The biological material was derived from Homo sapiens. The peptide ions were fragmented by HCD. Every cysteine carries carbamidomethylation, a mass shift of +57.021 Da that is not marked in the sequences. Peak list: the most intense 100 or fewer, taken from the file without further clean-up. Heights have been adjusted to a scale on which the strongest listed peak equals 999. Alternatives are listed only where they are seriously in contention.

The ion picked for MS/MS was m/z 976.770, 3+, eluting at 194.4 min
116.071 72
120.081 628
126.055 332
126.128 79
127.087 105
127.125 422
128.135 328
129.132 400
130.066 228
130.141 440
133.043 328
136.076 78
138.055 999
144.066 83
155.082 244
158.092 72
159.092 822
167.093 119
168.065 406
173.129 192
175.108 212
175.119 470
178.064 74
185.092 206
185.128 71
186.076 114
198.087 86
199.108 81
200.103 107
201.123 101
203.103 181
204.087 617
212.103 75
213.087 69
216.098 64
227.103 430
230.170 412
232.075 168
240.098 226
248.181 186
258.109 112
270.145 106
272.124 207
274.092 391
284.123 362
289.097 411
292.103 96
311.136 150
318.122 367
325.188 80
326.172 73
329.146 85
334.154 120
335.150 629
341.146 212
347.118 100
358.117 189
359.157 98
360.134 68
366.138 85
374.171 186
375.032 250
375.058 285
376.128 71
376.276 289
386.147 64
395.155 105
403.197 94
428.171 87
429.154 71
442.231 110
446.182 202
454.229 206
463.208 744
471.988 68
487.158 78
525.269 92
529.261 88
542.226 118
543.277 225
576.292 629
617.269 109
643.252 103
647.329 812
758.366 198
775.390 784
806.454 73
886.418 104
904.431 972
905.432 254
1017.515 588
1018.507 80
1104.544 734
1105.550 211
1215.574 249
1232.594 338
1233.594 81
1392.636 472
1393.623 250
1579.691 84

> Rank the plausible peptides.
1) TTSSLACAQGPEFWCQSLEQALQCR (confidence 0.99)

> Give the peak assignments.
904.431 (y7), 159.092 (imm(W)), 647.329 (y5), 775.390 (y6), 463.208 (y3), 1104.544 (y9), 576.292 (y4), 335.150 (y2), 120.081 (imm(F)), 1017.515 (y8), 1392.636 (y11), 175.119 (y1), 227.103 (PE internal), 289.097 (CQ internal), 318.122 (y2-NH3), 284.123 (GPE internal), 133.043 (imm(C(cam))), 905.432 (y7 M+1), 1215.574 (y10-NH3), 155.082 (GP internal), 240.098 (EQ-H2O internal), 543.277 (b6-H2O), 175.108 (a2), 1105.550 (y9 M+1), 272.124 (b3-H2O), 185.092 (b2-H2O), 446.182 (y3-NH3), 758.366 (y6-NH3), 173.129 (SL-CO internal), 358.117 (CQS-H2O internal), 374.171 (PEF internal), 203.103 (b2), 232.075 (AC internal), 311.136 (EQA-H2O internal), 334.154 (FW internal), 258.109 (EQ internal), 442.231 (LEQA internal), 200.103 (AQ internal), 127.087 (GP-CO internal), 886.418 (y7-H2O), 201.123 (SL internal), 347.118 (WC internal), 359.157 (b4-H2O), 198.087 (QS-H2O internal), 329.146 (EQA internal), 199.108 (PE-CO internal), 158.092 (y1-NH3), 185.128 (LA internal), 376.128 (CQS internal), 360.134 (CAQ internal), 216.098 (QS internal)

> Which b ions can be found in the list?
b2.